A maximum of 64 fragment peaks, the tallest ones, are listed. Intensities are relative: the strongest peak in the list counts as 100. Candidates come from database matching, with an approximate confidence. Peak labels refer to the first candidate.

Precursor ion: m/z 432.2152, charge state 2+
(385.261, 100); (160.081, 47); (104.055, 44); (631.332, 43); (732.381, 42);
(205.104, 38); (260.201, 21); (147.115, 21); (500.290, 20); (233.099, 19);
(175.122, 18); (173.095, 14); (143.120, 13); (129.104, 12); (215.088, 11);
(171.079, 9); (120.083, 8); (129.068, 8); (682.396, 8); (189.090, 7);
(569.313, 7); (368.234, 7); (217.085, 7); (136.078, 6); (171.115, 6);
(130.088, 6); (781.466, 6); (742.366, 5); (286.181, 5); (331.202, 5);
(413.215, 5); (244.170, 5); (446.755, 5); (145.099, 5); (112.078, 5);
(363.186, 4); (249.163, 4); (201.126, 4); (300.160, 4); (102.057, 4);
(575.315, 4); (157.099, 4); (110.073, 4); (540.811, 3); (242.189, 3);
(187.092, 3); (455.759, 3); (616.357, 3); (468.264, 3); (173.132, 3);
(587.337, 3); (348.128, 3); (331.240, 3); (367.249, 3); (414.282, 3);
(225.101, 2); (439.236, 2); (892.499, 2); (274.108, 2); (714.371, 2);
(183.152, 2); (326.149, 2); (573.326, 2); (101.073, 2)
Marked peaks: 104.055 (immonium M) | 175.122 (y1) | 205.104 (a2) | 215.088 (b2-18) | 233.099 (b2) | 348.128 (int. TMD) | 367.249 (y3-18) | 368.234 (y3-17) | 385.261 (y3) | 500.290 (y4) | 631.332 (y5) | 714.371 (y6-18) | 732.381 (y6)
Shortlist:
#1 MTMDPIR (near certain, 99%)
Modifications: none; Molecular formula: C35H62N10O11S2; Monoisotopic mass: 862.4041 Da; Matched intensity: 52%; From protein: Large ribosomal subunit protein bL9 (rplI, A0A1D2L124); Residues whose order the peaks leave open: P5-I6
Likely interfering peptide: TDGIEVLTHSPK/3 at m/z 432.90, with 147.115 (y1) | 217.085 (b2) | 244.170 (y2) | 274.108 (b3) | 331.202 (y3) | 468.264 (y4) | 569.313 (y5) | 682.396 (y6) | 781.466 (y7)

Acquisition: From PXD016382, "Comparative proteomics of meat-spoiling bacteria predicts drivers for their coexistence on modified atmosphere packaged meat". Experimental condition: material: bacterial cells; medium: meat simulation medium; time: exponential growth phase. Protease used: trypsin. Note that the data were acquired on Q Exactive HF-X with HCD fragmentation.